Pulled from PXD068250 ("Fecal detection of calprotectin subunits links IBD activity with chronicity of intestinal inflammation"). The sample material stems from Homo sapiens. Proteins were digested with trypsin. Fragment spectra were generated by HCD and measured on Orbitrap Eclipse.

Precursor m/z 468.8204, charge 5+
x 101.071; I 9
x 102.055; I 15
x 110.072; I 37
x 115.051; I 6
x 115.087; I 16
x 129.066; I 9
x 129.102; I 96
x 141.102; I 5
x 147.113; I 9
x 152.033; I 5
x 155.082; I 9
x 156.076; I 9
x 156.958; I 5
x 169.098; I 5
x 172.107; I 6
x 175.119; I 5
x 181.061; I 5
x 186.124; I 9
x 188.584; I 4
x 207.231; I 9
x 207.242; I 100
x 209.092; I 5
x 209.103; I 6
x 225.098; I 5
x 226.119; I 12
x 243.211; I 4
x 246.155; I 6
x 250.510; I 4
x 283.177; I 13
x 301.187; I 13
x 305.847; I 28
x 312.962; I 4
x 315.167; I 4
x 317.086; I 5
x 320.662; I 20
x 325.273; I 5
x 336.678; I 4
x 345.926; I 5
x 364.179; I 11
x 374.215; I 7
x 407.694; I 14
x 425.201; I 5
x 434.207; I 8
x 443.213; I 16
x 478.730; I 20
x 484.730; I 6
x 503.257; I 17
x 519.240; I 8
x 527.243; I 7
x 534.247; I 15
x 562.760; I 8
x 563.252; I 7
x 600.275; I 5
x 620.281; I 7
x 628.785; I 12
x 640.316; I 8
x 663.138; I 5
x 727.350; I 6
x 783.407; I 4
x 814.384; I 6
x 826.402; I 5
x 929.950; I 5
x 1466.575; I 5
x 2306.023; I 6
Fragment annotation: 175.119 is y1 +R, 246.155 is y2 +A, 374.215 is y3 +Q, 503.257 is y4 +E, 640.316 is y5 +H, 320.662 is y5^2+, 727.350 is y6 +S, 364.179 is y6^2+, 814.384 is y7 +S, 407.694 is y7^2+, 443.213 is y8^2+ +A, 478.730 is y9^2+ +A, 434.207 is b8^2+, 484.730 is b9^2+ +T, 600.275 is b12^2+ +SSG, 628.785 is b13^2+ +G, 534.247 is y10-17^2+, 425.201 is b8-18^2+, 519.240 is b10-18^2+, 562.760 is b11-18^2+, 563.252 is b11-17^2+, 101.071 is a1, 102.055 is imm E, 110.072 is imm H
Best hit: QSGTRHAETSSGGQAASSHEQAR
Confidence in the match: 99%
Other possibilities: none
Theoretical neutral mass: 2339.0599 Da | Mass error: +2.5 ppm | Bond coverage: 13 of 22 | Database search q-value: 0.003 | Protein's organism: Homo sapiens | Measured neutral mass: 2339.066 Da